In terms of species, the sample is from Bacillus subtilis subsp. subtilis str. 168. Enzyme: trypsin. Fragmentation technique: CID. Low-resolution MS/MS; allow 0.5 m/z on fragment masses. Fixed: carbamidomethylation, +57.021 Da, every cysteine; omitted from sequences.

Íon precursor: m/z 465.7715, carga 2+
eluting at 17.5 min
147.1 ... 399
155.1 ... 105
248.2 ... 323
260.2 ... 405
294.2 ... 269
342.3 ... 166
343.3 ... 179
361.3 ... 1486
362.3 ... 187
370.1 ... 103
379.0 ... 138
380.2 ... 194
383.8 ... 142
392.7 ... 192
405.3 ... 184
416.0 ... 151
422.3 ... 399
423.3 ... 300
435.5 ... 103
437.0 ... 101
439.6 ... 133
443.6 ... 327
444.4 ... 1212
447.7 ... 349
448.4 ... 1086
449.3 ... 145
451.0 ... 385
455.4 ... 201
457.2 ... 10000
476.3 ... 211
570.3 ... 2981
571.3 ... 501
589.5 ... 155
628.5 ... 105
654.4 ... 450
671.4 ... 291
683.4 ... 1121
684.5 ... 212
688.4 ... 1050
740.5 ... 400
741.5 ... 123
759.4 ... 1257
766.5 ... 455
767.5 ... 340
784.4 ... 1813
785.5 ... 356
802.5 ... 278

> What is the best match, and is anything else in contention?
1) GQRIDLTK [very high, 99%]

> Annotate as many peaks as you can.
147.1 → y1
248.2 → y2
361.3 → y3
476.3 → y4
455.4 → b4
570.3 → b5
683.4 → b6
784.4 → b7
766.5 → b7-H2O
457.2 → precursor-H2O²⁺
362.3 → y3 M+1
684.5 → b6 M+1
785.5 → b7 M+1

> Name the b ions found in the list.
b4, b5, b6 and b7.

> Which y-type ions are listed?
y1, y2, y3 and y4.

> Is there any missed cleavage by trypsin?
Count: 1. Location: after R3.

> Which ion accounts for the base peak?
mz=457.2; ion=precursor-H2O²⁺; description=the whole peptide after loss of water